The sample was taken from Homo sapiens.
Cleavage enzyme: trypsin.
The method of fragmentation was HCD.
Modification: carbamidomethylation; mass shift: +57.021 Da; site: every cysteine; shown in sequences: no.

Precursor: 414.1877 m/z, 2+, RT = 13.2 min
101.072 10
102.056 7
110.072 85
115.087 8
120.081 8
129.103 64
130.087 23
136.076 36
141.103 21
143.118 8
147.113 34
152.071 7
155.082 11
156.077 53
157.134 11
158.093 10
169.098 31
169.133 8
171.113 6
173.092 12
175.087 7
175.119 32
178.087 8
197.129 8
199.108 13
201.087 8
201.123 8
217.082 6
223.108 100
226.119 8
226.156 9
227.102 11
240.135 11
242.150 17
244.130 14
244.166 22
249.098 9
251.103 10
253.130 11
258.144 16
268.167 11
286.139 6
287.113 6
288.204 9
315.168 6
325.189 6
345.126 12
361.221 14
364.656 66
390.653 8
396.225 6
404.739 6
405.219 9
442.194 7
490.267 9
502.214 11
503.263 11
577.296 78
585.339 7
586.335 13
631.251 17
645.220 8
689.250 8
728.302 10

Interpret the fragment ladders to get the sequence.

The uncharged mass of the precursor at m/z 414.1877 (2+) is 826.361 Da.

Take water plus a proton (19.018) as the start and read the y series from the C-terminus:
y1 156.077: +137.059 = H
y2 287.113: +131.036 = M
y4 502.214: +215.101 = a mass that would fit N + T, or Q + S
y5 631.251: +129.037 = E
y6 728.302: +97.051 = P
Taking the last y ion from MH+ leaves 99.07 = V

Combined: VPE(215.101 Da)MH. These steps give only the mass of each gap.

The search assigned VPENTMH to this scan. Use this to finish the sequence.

NT weighs 215.091, for the gap of 215.101.
Its calculated mass is 826.364 Da, and the precursor gives 826.361.

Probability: 0.90
What each peak is: 156.077 is y1+ | 287.113 is y2+ | 502.214 is y4+ | 631.251 is y5+ | 728.302 is y6+ | 364.656 is y6++ | 197.129 is b2+ | 169.133 is a2+ | 442.194 is int PENT | 102.056 is immonium E | 110.072 is immonium H